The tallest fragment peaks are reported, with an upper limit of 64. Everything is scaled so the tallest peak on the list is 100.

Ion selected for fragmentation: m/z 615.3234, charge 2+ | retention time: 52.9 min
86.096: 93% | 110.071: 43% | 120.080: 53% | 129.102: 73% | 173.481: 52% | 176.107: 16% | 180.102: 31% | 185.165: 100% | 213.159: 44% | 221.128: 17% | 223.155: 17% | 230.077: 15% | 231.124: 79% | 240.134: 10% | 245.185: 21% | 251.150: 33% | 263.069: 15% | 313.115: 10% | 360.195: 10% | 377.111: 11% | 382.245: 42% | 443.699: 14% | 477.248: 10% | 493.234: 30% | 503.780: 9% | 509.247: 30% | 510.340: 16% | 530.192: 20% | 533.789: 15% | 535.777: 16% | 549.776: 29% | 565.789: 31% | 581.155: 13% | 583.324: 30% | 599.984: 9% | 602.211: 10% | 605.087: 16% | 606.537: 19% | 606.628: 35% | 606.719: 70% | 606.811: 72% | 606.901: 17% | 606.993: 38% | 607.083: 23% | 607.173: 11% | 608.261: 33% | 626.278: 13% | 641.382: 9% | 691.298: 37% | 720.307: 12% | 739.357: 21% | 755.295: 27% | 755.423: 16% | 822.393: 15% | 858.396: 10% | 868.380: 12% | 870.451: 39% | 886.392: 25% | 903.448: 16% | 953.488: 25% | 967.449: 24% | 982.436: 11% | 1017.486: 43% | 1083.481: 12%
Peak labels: 245.185 [y2+] | 382.245 [y3+] | 510.340 [y4+] | 641.382 [y5+] | 755.423 [y6+] | 870.451 [y7+] | 1017.486 [y8+] | 509.247 [y8++] | 565.789 [y9++] | 213.159 [b2+] | 360.195 [b3+] | 720.307 [b6+] | 493.234 [b8++] | 549.776 [b9++] | 953.488 [y8-CH4SO+] | 477.248 [y8-CH4SO++] | 533.789 [y9-CH4SO++] | 967.449 [b8-H2O+] | 185.165 [a2+] | 583.324 [precursor-CH4SO++] | 606.811 [precursor-NH3++] | 377.111 [int M(ox)DN] | 86.096 [immonium L/I] | 110.071 [immonium H]
Leading candidate: VLM(ox)DNMKHLL, probability 99%
Theoretical neutral mass: 1228.6308 Da
Mass error: +1.2 ppm
Bonds covered: 9 of 9
Protein match: Centromere protein H (CENPH, Q9H3R5)
Position in protein: 125-134
Residues whose order the peaks leave open: none

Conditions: The sample derives from Homo sapiens. The sample: run type: fraction series; strain: SK-N-MC expressing HLA-A*02:01; material: cells; health: Ewing sarcoma; treatment: interferon gamma; dose: 100 IU/mL; time: 24 h; extract: HLA class I peptides (bb7.2 immunoprecipitation); fraction: 5. The analysis was done without digesting the sample with a protease. Fragmentation by HCD; spectra measured on Orbitrap Fusion.